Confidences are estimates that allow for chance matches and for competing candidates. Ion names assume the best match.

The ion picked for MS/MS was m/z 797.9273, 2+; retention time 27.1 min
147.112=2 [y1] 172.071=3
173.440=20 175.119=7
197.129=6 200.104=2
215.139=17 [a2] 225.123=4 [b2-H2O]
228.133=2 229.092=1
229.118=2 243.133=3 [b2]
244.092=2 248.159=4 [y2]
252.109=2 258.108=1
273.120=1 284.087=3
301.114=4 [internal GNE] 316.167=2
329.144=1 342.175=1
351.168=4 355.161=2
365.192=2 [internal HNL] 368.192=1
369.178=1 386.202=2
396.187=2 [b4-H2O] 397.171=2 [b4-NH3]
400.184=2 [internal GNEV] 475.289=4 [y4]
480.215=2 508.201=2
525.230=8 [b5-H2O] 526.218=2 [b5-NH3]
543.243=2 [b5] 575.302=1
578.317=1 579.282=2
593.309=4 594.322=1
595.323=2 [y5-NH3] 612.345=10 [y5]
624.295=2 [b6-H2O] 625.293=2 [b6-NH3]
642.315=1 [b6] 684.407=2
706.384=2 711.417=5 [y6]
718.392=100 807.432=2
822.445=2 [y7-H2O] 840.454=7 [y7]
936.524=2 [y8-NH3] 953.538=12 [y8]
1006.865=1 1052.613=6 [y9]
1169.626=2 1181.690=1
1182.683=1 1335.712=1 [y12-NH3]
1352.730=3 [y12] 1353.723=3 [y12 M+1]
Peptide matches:
  EIGNEVLEVHNLTK (secure)
Mods: none
Formula: C69H115N19O24
Monoisotopic mass: 1593.8362 Da
Intensity explained: 37%
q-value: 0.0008
Species: Clostridioides difficile
Measured neutral mass: 1593.840 Da

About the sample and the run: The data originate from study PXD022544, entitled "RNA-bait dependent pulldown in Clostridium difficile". Sampled organism(s): Clostridioides difficile 630. Conditions of this sample: strain: 630; material: cell lysate; extract: RNA-bait pull-down eluate (streptavidin beads). The protease used was trypsin. Which instrument and fragmentation? Orbitrap Fusion and HCD.